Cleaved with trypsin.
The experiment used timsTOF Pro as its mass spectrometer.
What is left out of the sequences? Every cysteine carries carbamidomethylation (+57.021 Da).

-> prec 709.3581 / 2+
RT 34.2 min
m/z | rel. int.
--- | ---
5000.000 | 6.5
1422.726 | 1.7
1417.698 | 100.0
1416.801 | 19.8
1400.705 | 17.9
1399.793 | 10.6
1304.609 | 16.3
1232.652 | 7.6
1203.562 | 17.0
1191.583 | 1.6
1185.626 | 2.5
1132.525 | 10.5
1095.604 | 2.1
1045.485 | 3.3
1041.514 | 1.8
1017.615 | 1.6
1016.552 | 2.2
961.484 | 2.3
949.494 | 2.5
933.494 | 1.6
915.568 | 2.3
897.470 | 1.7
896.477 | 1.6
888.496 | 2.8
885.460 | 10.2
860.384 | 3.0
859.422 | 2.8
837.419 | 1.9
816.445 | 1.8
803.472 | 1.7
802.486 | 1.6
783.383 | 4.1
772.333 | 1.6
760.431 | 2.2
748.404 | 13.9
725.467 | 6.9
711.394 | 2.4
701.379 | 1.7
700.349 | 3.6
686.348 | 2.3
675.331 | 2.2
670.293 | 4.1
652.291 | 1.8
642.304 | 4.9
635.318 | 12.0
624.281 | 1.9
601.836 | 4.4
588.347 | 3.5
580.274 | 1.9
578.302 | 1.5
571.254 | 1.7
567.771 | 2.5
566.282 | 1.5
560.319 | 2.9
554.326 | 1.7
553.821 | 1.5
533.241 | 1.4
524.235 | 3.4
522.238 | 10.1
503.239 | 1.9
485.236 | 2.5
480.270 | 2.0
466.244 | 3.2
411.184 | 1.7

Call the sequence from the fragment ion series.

The precursor has m/z 709.3581 and charge 2+, which gives a neutral mass of 1416.702 Da.

y series, read from the C-terminus, starting from water plus a proton (19.018):
y? 522.238: +503.220 = an open gap
y? 635.318: +113.080 = L/I
y? 748.404: +113.086 = L/I
y? 885.460: +137.056 = H
y? 1045.485: +160.025 = C(+57.02)
y? 1132.525: +87.040 = S
y? 1203.562: +71.037 = A
y? 1304.609: +101.047 = T
Gap between the last y ion and the whole peptide (MH+): 113.10 = L/I

Reading from the N-terminal end, the b series starts at a proton (1.007):
b? 533.241: +532.234 = an open gap
b? 670.293: +137.052 = H
b? 783.383: +113.090 = L/I
b? 896.477: +113.094 = L/I
Gap from the last b ion to MH+ - H2O: 503.22 = an open gap

The steps fix LTASCHLL<503.220>, where a mass stands for residues that they leave open. L stands for leucine or isoleucine, which have the same mass.

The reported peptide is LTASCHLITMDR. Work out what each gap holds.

Gap 503.220 -> TMDR (503.216)
Total: 1416.685 Da calculated, 1416.702 Da from the precursor.

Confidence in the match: 0.90
Identified fragments:
int. CHL 411.184
y4 522.238
b5 533.241
y5 635.318
a6 642.304
b6-18 652.291
b6 670.293
parent-18^2+ 700.349
y6 748.404
b7 783.383
y7 885.460
b8 896.477
y8 1045.485
y9 1132.525
y10 1203.562
y11 1304.609
parent 1417.698